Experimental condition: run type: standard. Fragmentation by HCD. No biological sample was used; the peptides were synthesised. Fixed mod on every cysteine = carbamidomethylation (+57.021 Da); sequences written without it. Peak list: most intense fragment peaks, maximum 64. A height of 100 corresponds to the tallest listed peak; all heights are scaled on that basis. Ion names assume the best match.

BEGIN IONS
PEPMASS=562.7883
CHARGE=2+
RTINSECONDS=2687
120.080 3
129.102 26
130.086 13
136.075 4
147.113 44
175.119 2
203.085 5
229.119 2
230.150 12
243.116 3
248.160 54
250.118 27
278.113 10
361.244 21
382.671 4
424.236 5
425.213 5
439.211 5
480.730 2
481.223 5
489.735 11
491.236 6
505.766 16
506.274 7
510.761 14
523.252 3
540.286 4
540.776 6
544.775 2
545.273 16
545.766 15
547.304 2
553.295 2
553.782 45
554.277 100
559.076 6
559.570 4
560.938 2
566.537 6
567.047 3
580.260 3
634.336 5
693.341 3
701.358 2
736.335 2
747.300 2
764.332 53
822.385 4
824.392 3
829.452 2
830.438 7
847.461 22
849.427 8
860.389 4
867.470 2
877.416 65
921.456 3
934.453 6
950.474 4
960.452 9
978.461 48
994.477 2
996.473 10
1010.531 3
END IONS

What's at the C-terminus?
K, lysine.

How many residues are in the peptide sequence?
It has 10 residues.

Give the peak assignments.
- y1, 147.113
- y2, 248.160
- y3, 361.244
- y5, 547.304
- y6, 634.336
- y8, 847.461
- y8++, 424.236
- y9, 1010.531
- y9++, 505.766
- b2, 278.113
- b4, 491.236
- b7, 764.332
- b7++, 382.671
- b8, 877.416
- b8++, 439.211
- b9, 978.461
- b9++, 489.735
- y1-H2O, 129.102
- y1-NH3, 130.086
- y2-H2O, 230.150
- y8-H2O, 829.452
- y8-NH3, 830.438
- b7-NH3, 747.300
- b8-NH3, 860.389
- b9-H2O, 960.452
- b9-H2O++, 480.730
- b9-NH3++, 481.223
- a2, 250.118
- a7, 736.335
- a9, 950.474
- parent-H2O++, 553.782
- parent-NH3++, 554.277
- immonium Y, 136.075

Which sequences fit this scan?
1. NYGRSGEITK | 99%

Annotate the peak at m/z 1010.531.
The ion y9 gives the peak at m/z 1010.531; it corresponds to the last 9 residues (YGRSGEITK), charge 1+.

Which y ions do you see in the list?
y1, y2, y3, y5, y6, y8 and y9.

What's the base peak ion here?
You are looking at parent-NH3++ at m/z 554.277, which corresponds to the whole peptide after loss of ammonia.

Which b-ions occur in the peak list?
b2, b4, b7, b8 and b9.